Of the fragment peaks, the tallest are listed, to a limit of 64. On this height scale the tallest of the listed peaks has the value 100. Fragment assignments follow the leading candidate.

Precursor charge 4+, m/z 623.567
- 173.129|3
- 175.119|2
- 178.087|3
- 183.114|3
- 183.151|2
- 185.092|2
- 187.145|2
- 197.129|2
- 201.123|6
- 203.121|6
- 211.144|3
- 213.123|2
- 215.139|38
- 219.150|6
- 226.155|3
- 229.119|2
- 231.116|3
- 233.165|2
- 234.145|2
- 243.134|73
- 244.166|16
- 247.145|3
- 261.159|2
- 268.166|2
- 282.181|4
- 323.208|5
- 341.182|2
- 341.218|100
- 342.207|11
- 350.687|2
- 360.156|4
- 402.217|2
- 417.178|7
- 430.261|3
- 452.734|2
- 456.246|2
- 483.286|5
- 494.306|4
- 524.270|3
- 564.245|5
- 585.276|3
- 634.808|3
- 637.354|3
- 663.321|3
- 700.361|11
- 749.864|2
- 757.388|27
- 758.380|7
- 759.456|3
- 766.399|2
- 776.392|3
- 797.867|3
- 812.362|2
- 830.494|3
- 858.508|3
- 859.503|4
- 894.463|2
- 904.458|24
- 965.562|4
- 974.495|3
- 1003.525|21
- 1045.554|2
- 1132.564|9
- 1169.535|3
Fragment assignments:
b2	185.092
y4	494.306
b5	524.270
y10++	585.276
y11++	634.808
b6	637.354
y13++	749.864
b7	766.399
b8	894.463
y10	1169.535
Top hit: SPPELIEQVVMVDDDSDKPHLK
Estimated confidence: probable, 90%
Modified residues: none
Elemental formula: C108H175N27O38S
Calculated mass: 2490.2312 Da
Matched intensity: 5%
Backbone bonds with an ion: 9 of 21
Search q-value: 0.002
Taxon: Caenorhabditis elegans
Neutral mass: 2490.239 Da
Stretches of unproven order: S1-P2, P3-L5, V10-M11, D13-K18, P19-K22
Likely also present: IEVFGPFDPPK, 2+, precursor 623.33. Ions: b2 243.134, y2 244.166, y3 341.218, y4 456.246, y6 700.361, y7 757.388, y8 904.458, y9 1003.525, y10 1132.564

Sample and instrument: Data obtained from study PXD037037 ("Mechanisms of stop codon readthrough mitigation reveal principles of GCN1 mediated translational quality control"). Species in the dataset: Caenorhabditis elegans and Homo sapiens. Digestion enzyme: trypsin. Spectra from Q Exactive HF, fragmentation method HCD.